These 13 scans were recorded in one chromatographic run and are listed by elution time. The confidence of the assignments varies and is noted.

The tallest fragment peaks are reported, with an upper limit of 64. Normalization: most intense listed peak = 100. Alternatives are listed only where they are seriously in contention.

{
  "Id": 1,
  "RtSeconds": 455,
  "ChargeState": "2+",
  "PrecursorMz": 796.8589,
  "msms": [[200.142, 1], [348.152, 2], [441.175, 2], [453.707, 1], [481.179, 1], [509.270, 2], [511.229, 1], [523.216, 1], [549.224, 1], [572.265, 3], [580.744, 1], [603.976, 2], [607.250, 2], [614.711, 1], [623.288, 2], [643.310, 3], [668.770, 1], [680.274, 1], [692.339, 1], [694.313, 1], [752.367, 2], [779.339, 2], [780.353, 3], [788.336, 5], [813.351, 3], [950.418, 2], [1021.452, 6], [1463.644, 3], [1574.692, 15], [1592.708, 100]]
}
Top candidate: ESNQLAHSGC(+57.02)QYAK
Est. probability: 0.90
Elemental formula: C65H101N21O24S
Precursor mass error: -1.0 ppm
Matched intensity: 80%
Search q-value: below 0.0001
Residues the ladder does not order: S2-L5, S8-C10, Q11-K14
Peak identities: 441.175 (b4-H2O); 453.707 (b9-H2O^2+); 509.270 (y4); 511.229 (y9^2+); 572.265 (b5); 623.288 (y11-NH3^2+); 643.310 (b6); 752.367 (a7); 780.353 (b7); 788.336 (precursor-NH3^2+); 813.351 (y7); 950.418 (y8); 1021.452 (y9); 1463.644 (y13); 1592.708 (precursor)

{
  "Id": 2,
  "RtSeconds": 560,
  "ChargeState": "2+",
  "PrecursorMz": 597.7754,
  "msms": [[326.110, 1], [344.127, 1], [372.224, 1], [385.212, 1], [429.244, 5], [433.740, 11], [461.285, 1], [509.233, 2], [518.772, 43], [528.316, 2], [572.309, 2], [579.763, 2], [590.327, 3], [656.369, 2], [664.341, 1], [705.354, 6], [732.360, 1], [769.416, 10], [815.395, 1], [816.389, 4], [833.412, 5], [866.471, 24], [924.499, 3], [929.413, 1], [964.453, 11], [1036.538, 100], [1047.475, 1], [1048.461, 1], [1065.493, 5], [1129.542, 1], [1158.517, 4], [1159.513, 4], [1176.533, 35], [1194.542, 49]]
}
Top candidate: ETMQDEWKK
Est. probability: 0.90
Elemental formula: C51H79N13O18S
Precursor mass error: -2.0 ppm
Matched intensity: 25%
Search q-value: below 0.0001
Residues the ladder does not order: W7-K9
Peak identities: 344.127 (b3-H2O); 461.285 (y3); 590.327 (y4); 705.354 (y5); 815.395 (y6-H2O); 816.389 (y6-NH3); 833.412 (y6); 964.453 (y7); 1065.493 (y8); 1194.542 (precursor)

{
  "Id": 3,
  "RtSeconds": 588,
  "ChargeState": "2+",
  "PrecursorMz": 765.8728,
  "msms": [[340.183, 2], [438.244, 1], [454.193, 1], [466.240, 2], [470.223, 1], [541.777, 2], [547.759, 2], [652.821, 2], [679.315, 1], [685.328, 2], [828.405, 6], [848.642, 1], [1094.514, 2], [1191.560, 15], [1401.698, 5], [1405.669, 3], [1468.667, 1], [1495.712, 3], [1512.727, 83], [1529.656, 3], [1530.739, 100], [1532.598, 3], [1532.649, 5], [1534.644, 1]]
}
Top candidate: EPIPHEPHQFGSR
Est. probability: 0.99
Elemental formula: C68H99N21O20
Precursor mass error: -4.2 ppm
Matched intensity: 56%
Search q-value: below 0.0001
Residues the ladder does not order: H5-E6, P7-Q9, F10-R13
Peak identities: 340.183 (b3); 466.240 (y4); 470.223 (y8-H2O^2+); 547.759 (y9^2+); 652.821 (y11^2+); 685.328 (b6-H2O); 828.405 (y7); 1094.514 (y9); 1191.560 (y10); 1401.698 (y12); 1530.739 (precursor)

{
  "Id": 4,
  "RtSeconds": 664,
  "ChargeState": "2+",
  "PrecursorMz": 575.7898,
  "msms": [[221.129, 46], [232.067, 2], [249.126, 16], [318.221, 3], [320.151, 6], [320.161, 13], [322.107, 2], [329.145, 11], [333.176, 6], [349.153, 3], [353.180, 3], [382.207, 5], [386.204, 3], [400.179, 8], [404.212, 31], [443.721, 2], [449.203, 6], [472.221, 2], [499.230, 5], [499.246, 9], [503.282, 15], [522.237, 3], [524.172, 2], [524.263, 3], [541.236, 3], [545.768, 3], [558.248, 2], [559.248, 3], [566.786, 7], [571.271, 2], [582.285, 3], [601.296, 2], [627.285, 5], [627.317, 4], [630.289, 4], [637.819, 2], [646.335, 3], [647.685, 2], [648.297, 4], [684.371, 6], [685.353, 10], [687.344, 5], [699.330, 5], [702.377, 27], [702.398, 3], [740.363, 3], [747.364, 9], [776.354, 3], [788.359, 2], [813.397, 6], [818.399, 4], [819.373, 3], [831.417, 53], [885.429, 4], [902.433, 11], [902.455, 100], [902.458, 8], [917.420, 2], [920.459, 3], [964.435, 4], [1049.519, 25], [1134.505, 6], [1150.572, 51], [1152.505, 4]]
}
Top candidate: TFAEQAVAEGK
Est. probability: 0.99
Elemental formula: C50H79N13O18
Precursor mass error: -1.4 ppm
Matched intensity: 61%
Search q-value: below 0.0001
Residues the ladder does not order: Q5-A6, E9-K11
Peak identities: 221.129 (a2); 249.126 (b2); 320.161 (b3); 329.145 (internal AEQ); 333.176 (y3); 386.204 (y4-H2O); 400.179 (internal AEQA); 404.212 (y4); 449.203 (b4); 503.282 (y5); 559.248 (b5-H2O); 566.786 (precursor-H2O^2+); 630.289 (b6-H2O); 648.297 (b6); 684.371 (y7-H2O); 685.353 (y7-NH3); 702.377 (y7); 747.364 (b7); 813.397 (y8-H2O); 818.399 (b8); 831.417 (y8); 885.429 (y9-NH3); 902.458 (y9); 1049.519 (y10); 1150.572 (precursor)

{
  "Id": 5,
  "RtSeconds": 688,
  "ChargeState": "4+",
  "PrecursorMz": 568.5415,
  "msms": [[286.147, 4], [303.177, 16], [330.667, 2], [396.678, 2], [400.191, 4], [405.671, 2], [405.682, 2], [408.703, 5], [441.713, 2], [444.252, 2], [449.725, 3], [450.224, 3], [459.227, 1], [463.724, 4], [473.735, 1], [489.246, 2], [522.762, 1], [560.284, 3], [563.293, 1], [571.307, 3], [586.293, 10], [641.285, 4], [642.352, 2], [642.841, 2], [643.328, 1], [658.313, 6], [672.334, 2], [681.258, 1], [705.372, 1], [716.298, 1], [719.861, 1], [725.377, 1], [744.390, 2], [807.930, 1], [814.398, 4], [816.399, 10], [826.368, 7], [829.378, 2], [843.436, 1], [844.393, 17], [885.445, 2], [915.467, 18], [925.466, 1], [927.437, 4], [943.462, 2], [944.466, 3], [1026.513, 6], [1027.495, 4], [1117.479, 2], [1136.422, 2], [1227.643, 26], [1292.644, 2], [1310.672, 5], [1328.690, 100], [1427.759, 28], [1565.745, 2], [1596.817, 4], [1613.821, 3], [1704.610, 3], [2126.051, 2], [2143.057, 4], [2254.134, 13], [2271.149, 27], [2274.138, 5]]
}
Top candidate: KDKDGNWVTSVRPTTPADQR
Est. probability: 0.90
Elemental formula: C96H155N31O33
Precursor mass error: -1.5 ppm
Matched intensity: 76%
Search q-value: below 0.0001
Residues the ladder does not order: D2-N6, S10-R12, P13-T15, A17-D18, Q19-R20
Peak identities: 286.147 (y2-NH3); 303.177 (y2); 400.191 (y3-H2O); 463.724 (b8-NH3^2+); 489.246 (y4); 522.762 (b9^2+); 586.293 (y5); 641.285 (b6-NH3); 658.313 (b6); 705.372 (y13-H2O^2+); 816.399 (a7); 843.436 (b15^2+); 844.393 (b7); 885.445 (y8); 915.467 (a8); 943.462 (b8); 1026.513 (b9-H2O); 1027.495 (b9-NH3); 1227.643 (y11); 1310.672 (y12-H2O); 1328.690 (y12); 1427.759 (y13); 1596.817 (y14-NH3); 1613.821 (y14); 2126.051 (y19-NH3); 2143.057 (y19); 2271.149 (precursor)

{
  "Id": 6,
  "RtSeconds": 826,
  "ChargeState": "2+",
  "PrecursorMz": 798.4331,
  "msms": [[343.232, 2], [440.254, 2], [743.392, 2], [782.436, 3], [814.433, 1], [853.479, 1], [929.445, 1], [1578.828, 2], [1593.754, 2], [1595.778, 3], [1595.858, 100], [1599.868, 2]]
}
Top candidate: KITNPIDAPEIQEK
Est. probability: 0.90
Elemental formula: C70H118N18O24
Precursor mass error: -3.1 ppm
Matched intensity: 92%
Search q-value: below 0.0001
Residues the ladder does not order: K1-T3, N4-I6, P9-K14
Peak identities: 343.232 (b3); 440.254 (b4-NH3); 743.392 (y6); 782.436 (b7); 814.433 (y7); 853.479 (b8); 929.445 (y8); 1595.858 (precursor)

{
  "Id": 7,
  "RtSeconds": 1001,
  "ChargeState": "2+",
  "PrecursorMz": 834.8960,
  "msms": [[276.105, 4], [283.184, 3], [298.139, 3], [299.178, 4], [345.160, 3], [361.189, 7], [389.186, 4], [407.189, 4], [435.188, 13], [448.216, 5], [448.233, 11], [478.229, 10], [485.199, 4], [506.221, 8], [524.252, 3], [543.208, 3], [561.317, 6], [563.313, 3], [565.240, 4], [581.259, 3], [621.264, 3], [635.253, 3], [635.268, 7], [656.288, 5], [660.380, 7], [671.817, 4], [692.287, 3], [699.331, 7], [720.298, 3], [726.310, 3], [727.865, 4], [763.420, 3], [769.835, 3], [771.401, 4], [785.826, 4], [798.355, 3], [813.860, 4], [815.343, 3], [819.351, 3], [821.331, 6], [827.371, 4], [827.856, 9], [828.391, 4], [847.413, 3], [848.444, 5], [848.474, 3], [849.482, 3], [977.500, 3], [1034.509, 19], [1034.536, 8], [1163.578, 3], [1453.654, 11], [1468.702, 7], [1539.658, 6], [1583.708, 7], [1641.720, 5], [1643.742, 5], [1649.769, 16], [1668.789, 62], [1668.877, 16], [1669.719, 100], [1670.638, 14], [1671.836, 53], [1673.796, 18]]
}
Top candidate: AEAYAEGESTVIAMAR
Est. probability: 0.99
Elemental formula: C70H113N19O26S
Precursor mass error: -3.0 ppm
Matched intensity: 30%
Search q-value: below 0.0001
Residues the ladder does not order: A1-E2, S9-T10, A13-R16
Peak identities: 407.189 (a4); 435.188 (b4); 448.233 (y4); 478.229 (a5); 506.221 (b5); 561.317 (y5); 635.268 (b6); 660.380 (y6); 692.287 (b7); 699.331 (y13^2+); 821.331 (b8); 848.474 (y8); 849.482 (y8 M+1); 977.500 (y9); 1034.536 (y10); 1163.578 (y11); 1468.702 (y14); 1668.789 (precursor)

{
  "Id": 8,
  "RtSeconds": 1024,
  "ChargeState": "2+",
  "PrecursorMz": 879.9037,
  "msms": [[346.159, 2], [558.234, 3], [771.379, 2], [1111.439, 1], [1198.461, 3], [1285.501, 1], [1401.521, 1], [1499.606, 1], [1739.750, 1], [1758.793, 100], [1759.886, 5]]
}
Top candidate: C(+57.02)GKPDGLFTYMQEGR
Est. probability: 0.60
Peak identities: 346.159 (b3); 558.234 (b5); 771.379 (y13^2+); 1758.793 (precursor)

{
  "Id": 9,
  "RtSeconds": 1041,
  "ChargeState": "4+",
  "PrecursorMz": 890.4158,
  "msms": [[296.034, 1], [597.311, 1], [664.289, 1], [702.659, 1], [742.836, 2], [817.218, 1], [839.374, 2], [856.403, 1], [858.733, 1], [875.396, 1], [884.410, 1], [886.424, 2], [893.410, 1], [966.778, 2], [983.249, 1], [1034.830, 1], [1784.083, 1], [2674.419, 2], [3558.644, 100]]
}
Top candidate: M(+15.99)ALEHAGMKPEDIDYVNTHGTSTPLGDIC(+57.02)EIK
Est. probability: 0.30
Lower-ranked matches: MALEHAGM(+15.99)KPEDIDYVNTHGTSTPLGDIC(+57.02)EIK (0.30)
The doubt is over which residue is modified.
Peak identities (first sequence): 858.733 (y23^3+); 3558.644 (precursor)

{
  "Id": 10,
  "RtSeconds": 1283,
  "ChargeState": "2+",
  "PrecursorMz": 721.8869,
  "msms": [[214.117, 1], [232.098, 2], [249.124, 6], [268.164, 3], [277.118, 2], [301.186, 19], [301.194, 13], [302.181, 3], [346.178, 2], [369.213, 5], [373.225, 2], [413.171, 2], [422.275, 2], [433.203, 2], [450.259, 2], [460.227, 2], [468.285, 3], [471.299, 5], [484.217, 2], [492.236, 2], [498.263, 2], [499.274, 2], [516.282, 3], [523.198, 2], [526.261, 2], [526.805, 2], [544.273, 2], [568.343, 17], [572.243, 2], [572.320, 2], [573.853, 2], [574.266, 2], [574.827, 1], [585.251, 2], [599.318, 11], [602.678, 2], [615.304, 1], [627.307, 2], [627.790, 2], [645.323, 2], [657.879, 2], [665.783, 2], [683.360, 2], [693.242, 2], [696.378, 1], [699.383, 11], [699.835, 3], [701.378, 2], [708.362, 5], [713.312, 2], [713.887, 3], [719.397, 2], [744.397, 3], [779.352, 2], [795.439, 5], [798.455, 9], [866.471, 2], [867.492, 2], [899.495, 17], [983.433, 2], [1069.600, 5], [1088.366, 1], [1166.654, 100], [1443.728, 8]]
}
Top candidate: EFPGLTVMPVAPGK
Est. probability: 0.99
Elemental formula: C67H107N15O18S
Precursor mass error: -3.2 ppm
Matched intensity: 68%
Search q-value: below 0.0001
Residues the ladder does not order: E1-F2, G4-L5, V10-A11, P12-K14
Peak identities: 249.124 (a2); 268.164 (internal PGL); 277.118 (b2); 301.186 (y3); 346.178 (a3); 369.213 (internal PGLT); 450.259 (y9^2+); 471.299 (y5); 516.282 (a5); 526.261 (b5-H2O); 544.273 (b5); 568.343 (y6); 574.827 (y12-H2O^2+); 599.318 (internal PGLTVM); 627.307 (b6-H2O); 645.323 (b6); 699.383 (y7); 744.397 (b7); 798.455 (y8); 899.495 (y9); 1069.600 (y11); 1166.654 (y12)

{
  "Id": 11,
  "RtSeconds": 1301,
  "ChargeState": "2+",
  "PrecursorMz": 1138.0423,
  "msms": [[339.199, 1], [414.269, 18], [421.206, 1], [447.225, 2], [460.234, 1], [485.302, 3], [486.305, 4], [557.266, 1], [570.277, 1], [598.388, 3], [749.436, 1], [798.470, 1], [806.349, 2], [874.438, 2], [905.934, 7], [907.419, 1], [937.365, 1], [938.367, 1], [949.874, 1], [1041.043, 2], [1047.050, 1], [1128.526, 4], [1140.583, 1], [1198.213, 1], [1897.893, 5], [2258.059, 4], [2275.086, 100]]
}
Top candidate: LYTSPEDM(+15.99)LM(+15.99)TYEALAPLGK
Est. probability: 0.90
Elemental formula: C101H159N21O34S2
Precursor mass error: -4.4 ppm
Matched intensity: 82%
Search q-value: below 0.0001
Residues the ladder does not order: L1-T3, P5-D7, M8-Y12, E13-A14, P17-K20
Peak identities: 339.199 (internal APLG); 414.269 (y4); 447.225 (b4-H2O); 485.302 (y5); 598.388 (y6); 798.470 (y8); 806.349 (b7); 905.934 (y16^2+); 1897.893 (y17); 2275.086 (precursor)

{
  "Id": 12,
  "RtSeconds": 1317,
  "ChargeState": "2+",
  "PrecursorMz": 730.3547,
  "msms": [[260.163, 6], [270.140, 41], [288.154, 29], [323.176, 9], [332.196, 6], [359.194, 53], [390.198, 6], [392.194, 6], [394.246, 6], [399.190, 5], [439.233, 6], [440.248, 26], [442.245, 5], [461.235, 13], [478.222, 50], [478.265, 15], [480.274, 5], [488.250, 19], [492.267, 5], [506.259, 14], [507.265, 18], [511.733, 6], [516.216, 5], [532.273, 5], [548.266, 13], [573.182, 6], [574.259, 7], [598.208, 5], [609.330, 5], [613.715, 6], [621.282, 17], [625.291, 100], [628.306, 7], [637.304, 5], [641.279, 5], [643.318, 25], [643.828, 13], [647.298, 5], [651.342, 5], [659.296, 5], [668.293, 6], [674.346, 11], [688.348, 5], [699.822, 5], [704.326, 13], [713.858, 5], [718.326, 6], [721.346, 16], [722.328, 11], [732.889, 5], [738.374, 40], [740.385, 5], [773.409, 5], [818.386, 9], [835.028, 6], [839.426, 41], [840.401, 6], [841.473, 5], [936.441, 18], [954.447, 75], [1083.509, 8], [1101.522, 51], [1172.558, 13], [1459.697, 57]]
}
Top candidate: SSLAFDTLFSESR
Est. probability: 0.99
Elemental formula: C64H98N16O23
Precursor mass error: -2.9 ppm
Matched intensity: 71%
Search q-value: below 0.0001
Residues the ladder does not order: S10-R13
Peak identities: 260.163 (a3); 270.140 (b3-H2O); 288.154 (b3); 332.196 (internal LAF); 359.194 (b4); 478.222 (y4); 478.265 (a5); 488.250 (b5-H2O); 506.259 (b5); 621.282 (b6); 625.291 (y5); 643.318 (y11^2+); 704.326 (b7-H2O); 721.346 (precursor-H2O^2+); 722.328 (b7); 738.374 (y6); 839.426 (y7); 936.441 (y8-H2O); 954.447 (y8); 1083.509 (y9-H2O); 1101.522 (y9); 1172.558 (y10); 1459.697 (precursor)

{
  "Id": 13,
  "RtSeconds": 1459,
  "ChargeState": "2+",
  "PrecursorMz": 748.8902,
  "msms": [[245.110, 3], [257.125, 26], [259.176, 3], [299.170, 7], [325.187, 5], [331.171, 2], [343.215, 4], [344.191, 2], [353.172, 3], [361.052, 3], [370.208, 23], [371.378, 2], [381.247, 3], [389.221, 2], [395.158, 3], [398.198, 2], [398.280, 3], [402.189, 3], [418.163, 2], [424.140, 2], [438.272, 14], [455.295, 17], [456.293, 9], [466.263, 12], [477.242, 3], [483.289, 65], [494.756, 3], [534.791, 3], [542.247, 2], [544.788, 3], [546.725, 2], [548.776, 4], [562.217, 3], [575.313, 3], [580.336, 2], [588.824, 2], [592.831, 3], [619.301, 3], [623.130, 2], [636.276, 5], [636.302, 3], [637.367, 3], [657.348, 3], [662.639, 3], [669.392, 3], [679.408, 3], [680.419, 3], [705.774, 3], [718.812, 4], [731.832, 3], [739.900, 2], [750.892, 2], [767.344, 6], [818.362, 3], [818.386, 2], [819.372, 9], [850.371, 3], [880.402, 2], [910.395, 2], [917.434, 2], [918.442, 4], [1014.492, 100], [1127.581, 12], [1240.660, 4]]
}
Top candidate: GQALLPVFYEMTK
Est. probability: 0.90
Elemental formula: C70H109N15O19S
Precursor mass error: -5.8 ppm
Matched intensity: 62%
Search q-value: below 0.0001
Residues the ladder does not order: G1-A3, F8-K13
Peak identities: 257.125 (b3); 370.208 (b4); 455.295 (a5); 466.263 (b5-NH3); 483.289 (b5); 580.336 (b6); 636.302 (internal PVFYE); 679.408 (b7); 739.900 (precursor-H2O^2+); 767.344 (internal PVFYEM); 818.386 (y6); 917.434 (y7); 1014.492 (y8); 1127.581 (y9); 1240.660 (y10)

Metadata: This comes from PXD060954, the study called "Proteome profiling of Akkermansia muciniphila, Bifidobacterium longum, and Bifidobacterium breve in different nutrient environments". The origin of the sample is Akkermansia muciniphila ATCC BAA-835. Cell pellets lysed in 8 M urea, reduced, FASP alkylation and trypsin digestion, C18 ZipTip desalting; nanoElute C18 (25 cm Aurora) separation on a timsTOF Pro in positive DDA-PASEF mode; spectral counting (NSAF) quantification. Sample details: strain: ATCC BAA-835; treatment: monoculture; medium: BHI base medium; material: cell pellet; time: 24 h. The protein sample was treated with trypsin for digestion. Mass spectrometer: timsTOF Pro.